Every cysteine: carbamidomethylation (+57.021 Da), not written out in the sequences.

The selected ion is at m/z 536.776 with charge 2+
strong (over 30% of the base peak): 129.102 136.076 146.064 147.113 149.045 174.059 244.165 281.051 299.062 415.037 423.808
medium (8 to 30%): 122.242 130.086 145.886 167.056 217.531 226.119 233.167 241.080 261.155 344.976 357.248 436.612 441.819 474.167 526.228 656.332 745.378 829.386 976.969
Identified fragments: 244.165 y2+, 146.064 a1+, 174.059 b1+, 129.102 y1-H2O+, 147.113 y1+, 829.386 b7+, 474.167 b4+, 130.086 y1-NH3+, 357.248 y3+
Top hit: (ac)-MDNANKLPK [0.99]
Mods: acetylation on the N-terminus; Calculated monoisotopic mass: 1071.5383 Da; Explained intensity: 38%; Backbone bonds with an ion: 5 of 8; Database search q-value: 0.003; Observed mass: 1071.537 Da; Residues whose order the peaks leave open: D2-A4, N5-K6

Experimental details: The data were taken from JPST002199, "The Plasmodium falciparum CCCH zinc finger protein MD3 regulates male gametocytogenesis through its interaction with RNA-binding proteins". Proteolysis: trypsin. The fragments were produced by HCD.